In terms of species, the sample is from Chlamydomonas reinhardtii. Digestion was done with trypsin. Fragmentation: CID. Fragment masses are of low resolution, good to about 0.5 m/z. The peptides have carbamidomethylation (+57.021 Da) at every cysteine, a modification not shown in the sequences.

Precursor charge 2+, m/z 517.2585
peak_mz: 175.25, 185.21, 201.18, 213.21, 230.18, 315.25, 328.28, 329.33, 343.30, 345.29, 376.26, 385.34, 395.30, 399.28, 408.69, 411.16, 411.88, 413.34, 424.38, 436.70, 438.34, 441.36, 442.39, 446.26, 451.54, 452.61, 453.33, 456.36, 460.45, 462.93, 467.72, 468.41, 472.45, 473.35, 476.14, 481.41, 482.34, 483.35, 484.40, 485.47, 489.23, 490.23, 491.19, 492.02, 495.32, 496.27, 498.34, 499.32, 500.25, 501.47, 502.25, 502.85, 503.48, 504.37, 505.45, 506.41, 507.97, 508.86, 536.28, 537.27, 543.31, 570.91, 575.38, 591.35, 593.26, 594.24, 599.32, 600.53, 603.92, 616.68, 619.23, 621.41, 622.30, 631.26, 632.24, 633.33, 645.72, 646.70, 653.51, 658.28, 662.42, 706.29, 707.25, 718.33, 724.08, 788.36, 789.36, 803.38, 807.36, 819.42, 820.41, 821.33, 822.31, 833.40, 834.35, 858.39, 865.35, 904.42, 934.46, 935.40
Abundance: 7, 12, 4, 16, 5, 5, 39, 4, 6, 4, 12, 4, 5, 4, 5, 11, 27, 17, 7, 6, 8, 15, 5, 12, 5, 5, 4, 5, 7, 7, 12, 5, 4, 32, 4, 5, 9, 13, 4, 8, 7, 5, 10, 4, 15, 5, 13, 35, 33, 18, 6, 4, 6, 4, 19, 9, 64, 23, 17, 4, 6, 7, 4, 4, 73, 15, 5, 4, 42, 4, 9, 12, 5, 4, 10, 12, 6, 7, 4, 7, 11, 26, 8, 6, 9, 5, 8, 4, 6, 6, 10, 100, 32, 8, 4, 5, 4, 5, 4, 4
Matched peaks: 175.25 -> y1 | 376.26 -> y4 | 536.28 -> y5 | 593.26 -> y6 | 706.29 -> y7 | 821.33 -> y8 | 411.16 -> y8^2 | 934.46 -> y9 | 467.72 -> y9^2 | 213.21 -> b2 | 328.28 -> b3 | 441.36 -> b4 | 498.34 -> b5 | 658.28 -> b6 | 575.38 -> y6-H2O | 803.38 -> y8-H2O | 185.21 -> a2 | 413.34 -> a4 | 507.97 -> precursor-H2O^2 | 442.39 -> b4 13C | 537.27 -> y5 13C | 594.24 -> y6 13C | 707.25 -> y7 13C | 822.31 -> y8 13C
Best match: VLDLGCGSGR [0.99]
Modified residues: only the fixed ones; Elemental formula: C41H72N14O15S; Precursor mass error: +0.2 ppm; Intensity explained: 44%; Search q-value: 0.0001; Order not fixed by the main ion series: G7-G9